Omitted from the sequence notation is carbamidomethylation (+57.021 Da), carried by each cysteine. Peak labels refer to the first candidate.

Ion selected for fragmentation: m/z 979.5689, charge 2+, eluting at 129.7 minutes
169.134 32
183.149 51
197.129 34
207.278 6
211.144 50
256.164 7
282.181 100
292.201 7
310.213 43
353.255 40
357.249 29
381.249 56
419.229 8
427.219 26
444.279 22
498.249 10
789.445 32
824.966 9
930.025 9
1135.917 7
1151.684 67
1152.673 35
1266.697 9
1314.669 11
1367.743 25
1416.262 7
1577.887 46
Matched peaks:
- 357.249: y3 +PLK
- 444.279: y4 +S
- 1151.684: y10
- 1266.697: y11 +D
- 1367.743: y12 +T
- 1577.887: y14 +PI
- 789.445: y14 2+
- 824.966: y15 2+ +A
- 930.025: y17 2+ +PL
- 197.129: b2 +VP
- 310.213: b3 +L
- 381.249: b4 +A
- 292.201: b3-H2O
- 169.134: a2
- 353.255: a4
- 183.149: internal-PL-CO
- 211.144: internal-PL
- 282.181: internal-PLA
- 427.219: internal-PITD
Interpretation: VPLAPITDPQQLQLSPLK
Match confidence: high
Mods: none; Formula: C90H152N22O26; Mass error: -0.8 ppm; Protein's organism: Homo sapiens

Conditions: organism=Homo sapiens. Sample details: strain: U2OS; material: cells. Enzyme used for proteolysis: trypsin. MS used: Q Exactive.